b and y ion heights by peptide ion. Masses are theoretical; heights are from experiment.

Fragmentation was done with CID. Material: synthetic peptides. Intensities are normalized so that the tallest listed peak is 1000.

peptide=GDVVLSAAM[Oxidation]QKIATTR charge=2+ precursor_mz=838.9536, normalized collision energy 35
272.124 [203] "b3"
276.167 [85] "y2"
371.193 [239] "b4"
377.214 [253] "y3"
448.251 [590] "y4"
484.277 [494] "b5"
518.284 [83] "y9^2+"
553.803 [181] "y10^2+"
561.336 [468] "y5"
571.309 [173] "b6"
597.319 [305] "y11^2+"
615.332 [377] "b12^2+"
642.346 [192] "b7"
650.850 [228] "b13^2+"
653.861 [521] "y12^2+"
689.430 [491] "y6"
701.374 [112] "b14^2+"
703.395 [648] "y13^2+"
713.383 [281] "b8"
752.929 [800] "y14^2+"
810.443 [843] "y15^2+"
817.489 [1000] "y7"
860.418 [143] "b9"
964.524 [516] "y8"
988.477 [106] "b10"
1035.562 [600] "y9"
1106.599 [654] "y10"
1116.572 [209] "b11"
1193.631 [732] "y11"
1229.656 [438] "b12"
1300.693 [242] "b13"
1306.715 [378] "y12"
1401.741 [188] "b14"
1405.783 [31] "y13"
1502.788 [70] "b15"
1504.852 [57] "y14"

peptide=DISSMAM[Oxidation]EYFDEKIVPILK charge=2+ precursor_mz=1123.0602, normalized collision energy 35
316.150 [1] "b3"
373.281 [15] "y3"
403.182 [9] "b4"
470.334 [1000] "y4"
534.223 [14] "b5"
569.402 [220] "y5"
601.363 [6] "y10^2+"
605.260 [32] "b6"
682.486 [90] "y6"
682.895 [90] "y11^2+"
747.416 [6] "y12^2+"
752.295 [49] "b7"
782.321 [21] "b13^2+"
810.581 [133] "y7"
820.934 [16] "y13^2+"
838.863 [31] "b14^2+"
856.452 [100] "y14^2+"
881.338 [92] "b8"
888.397 [19] "b15^2+"
921.973 [91] "y15^2+"
936.923 [17] "b16^2+"
939.624 [488] "y8"
993.465 [35] "b17^2+"
1044.401 [117] "b9"
1054.651 [211] "y9"
1191.470 [84] "b10"
1201.719 [290] "y10"
1306.497 [96] "b11"
1364.782 [321] "y11"
1435.539 [84] "b12"
1493.825 [210] "y12"
1563.634 [28] "b13"
1640.860 [71] "y13"
1676.718 [160] "b14"
1711.898 [235] "y14"
1775.787 [569] "b15"
1842.938 [10] "y15"
1872.839 [7] "b16"
1929.970 [2] "y16"
1985.923 [32] "b17"

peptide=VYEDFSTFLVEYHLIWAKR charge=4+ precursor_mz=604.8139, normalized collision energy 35
175.119 [11] "y1"
187.448 [3] "y4^3+"
187.629 [3] "y3^2+"
225.143 [14] "y5^3+"
262.838 [679] "y6^3+"
263.139 [679] "b2"
280.669 [18] "y4^2+"
303.214 [14] "y2"
308.524 [5] "y7^3+"
337.211 [13] "y5^2+"
362.878 [25] "y8^3+"
374.251 [105] "y3"
392.182 [132] "b3"
405.893 [17] "y9^3+"
438.915 [193] "y10^3+"
462.282 [101] "y7^2+"
476.610 [341] "y11^3+"
507.209 [78] "b4"
525.633 [561] "y12^3+"
543.814 [527] "y8^2+"
559.315 [253] "y13^3+"
560.330 [206] "y4"
588.326 [152] "y14^3+"
608.335 [95] "y9^2+"
637.349 [212] "y15^3+"
654.277 [120] "b5"
657.870 [1000] "y10^2+"
673.414 [104] "y5"
714.411 [965] "y11^2+"
741.309 [77] "b6"
748.045 [29] "b18^3+"
786.498 [71] "y6"
787.946 [617] "y12^2+"
815.875 [59] "b13^2+"
838.470 [586] "y13^2+"
842.357 [103] "b7"
872.417 [38] "b14^2+"
881.986 [751] "y14^2+"
923.557 [19] "y7"
928.959 [5] "b15^2+"
955.520 [405] "y15^2+"
989.425 [212] "b8"
1013.033 [393] "y16^2+"
1021.999 [2] "b16^2+"
1077.555 [23] "y17^2+"
1086.621 [6] "y8"
1102.509 [63] "b9"
1121.565 [1] "b18^2+"
1159.086 [1] "y18^2+"
1201.578 [7] "b10"
1215.663 [1] "y9"
1314.732 [1] "y10"
1330.620 [2] "b11"
1762.964 [1] "y14"

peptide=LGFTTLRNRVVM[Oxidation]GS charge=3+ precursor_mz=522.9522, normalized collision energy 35
163.071 [13] "y2"
171.113 [57] "b2"
310.107 [21] "y3"
318.181 [20] "b3"
395.235 [7] "b7^2+"
409.175 [14] "y4"
419.229 [37] "b4"
452.256 [10] "b8^2+"
524.290 [1] "y9^2+"
530.307 [8] "b9^2+"
574.814 [121] "y10^2+"
579.841 [42] "b10^2+"
625.338 [230] "y11^2+"
629.375 [221] "b11^2+"
633.361 [7] "b6"
664.345 [4] "y6"
698.872 [608] "y12^2+"
702.893 [486] "b12^2+"
727.383 [1000] "y13^2+"
731.403 [242] "b13^2+"
778.388 [6] "y7"
789.462 [2] "b7"
903.505 [1] "b8"
934.489 [1] "y8"

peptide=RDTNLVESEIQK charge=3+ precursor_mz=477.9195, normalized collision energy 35
136.571 [1] "b2^2+"
147.113 [46] "y1"
187.095 [4] "b3^2+"
244.117 [10] "b4^2+"
259.153 [5] "y4^2+"
272.135 [8] "b2"
275.171 [24] "y2"
300.659 [102] "b5^2+"
302.669 [15] "y5^2+"
350.193 [746] "b6^2+"
367.190 [101] "y6^2+"
373.183 [5] "b3"
388.255 [58] "y3"
414.714 [153] "b7^2+"
416.724 [167] "y7^2+"
458.230 [74] "b8^2+"
473.266 [1] "y8^2+"
487.226 [178] "b4"
517.298 [50] "y4"
522.751 [28] "b9^2+"
530.288 [12] "y9^2+"
579.293 [78] "b10^2+"
600.310 [1000] "b5"
604.330 [223] "y5"
638.325 [5] "y11^2+"
643.323 [160] "b11^2+"
699.378 [130] "b6"
733.373 [972] "y6"
828.421 [18] "b7"
832.441 [60] "y7"
915.453 [2] "b8"
1044.496 [12] "b9"

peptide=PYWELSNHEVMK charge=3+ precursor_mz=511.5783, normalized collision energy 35
147.113 [12] "y1"
189.114 [1] "y3^2+"
261.123 [180] "b2"
278.153 [42] "y2"
322.165 [58] "y5^2+"
377.222 [39] "y3"
379.187 [34] "y6^2+"
422.703 [58] "y7^2+"
447.203 [46] "b3"
479.245 [300] "y8^2+"
506.264 [201] "y4"
514.235 [6] "b8^2+"
543.766 [102] "y9^2+"
576.245 [117] "b4"
578.757 [110] "b9^2+"
628.291 [324] "b10^2+"
636.806 [1000] "y10^2+"
643.323 [69] "y5"
689.329 [44] "b5"
693.811 [47] "b11^2+"
718.337 [721] "y11^2+"
757.366 [45] "y6"
776.361 [15] "b6"
844.398 [68] "y7"
890.404 [8] "b7"
957.482 [84] "y8"
1027.463 [3] "b8"
1086.525 [31] "y9"
1156.506 [7] "b9"
1255.574 [17] "b10"
1272.604 [2] "y10"

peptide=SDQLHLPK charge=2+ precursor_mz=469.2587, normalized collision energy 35
147.113 [57] "y1"
203.066 [108] "b2"
244.166 [678] "y2"
247.658 [5] "y4^2+"
291.138 [1] "b5^2+"
304.200 [2] "y5^2+"
331.125 [144] "b3"
347.680 [2] "b6^2+"
357.250 [556] "y3"
368.229 [489] "y6^2+"
396.206 [9] "b7^2+"
425.743 [195] "y7^2+"
444.209 [98] "b4"
494.309 [347] "y4"
581.268 [471] "b5"
607.393 [358] "y5"
694.352 [1000] "b6"
735.451 [234] "y6"
791.405 [79] "b7"
850.478 [8] "y7"

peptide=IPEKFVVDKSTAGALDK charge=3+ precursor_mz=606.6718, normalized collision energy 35
188.116 [1] "y3^2+"
211.144 [21] "b2"
252.145 [7] "y5^2+"
262.140 [37] "y2"
308.179 [4] "b5^2+"
338.187 [12] "y7^2+"
340.187 [34] "b3"
375.224 [39] "y3"
381.703 [22] "y8^2+"
407.247 [25] "b7^2+"
445.751 [161] "y9^2+"
446.261 [108] "y4"
464.761 [34] "b8^2+"
468.282 [57] "b4"
503.264 [207] "y10^2+"
503.282 [207] "y5"
528.808 [165] "b9^2+"
552.798 [57] "y11^2+"
572.324 [182] "b10^2+"
574.320 [279] "y6"
602.333 [4] "y12^2+"
615.350 [17] "b5"
622.848 [43] "b11^2+"
658.366 [109] "b12^2+"
675.367 [338] "y7"
675.867 [338] "y13^2+"
714.419 [95] "b6"
722.396 [101] "b14^2+"
739.914 [295] "y14^2+"
762.399 [509] "y8"
778.938 [73] "b15^2+"
804.436 [477] "y15^2+"
813.487 [128] "b7"
836.451 [320] "b16^2+"
852.962 [1000] "y16^2+"
890.494 [60] "y9"
928.514 [190] "b8"
1005.521 [41] "y10"
1056.609 [26] "b9"
1104.589 [19] "y11"
1143.641 [3] "b10"
1203.658 [9] "y12"
1244.688 [2] "b11"
1315.726 [2] "b12"
1350.726 [4] "y13"
1443.784 [3] "b14"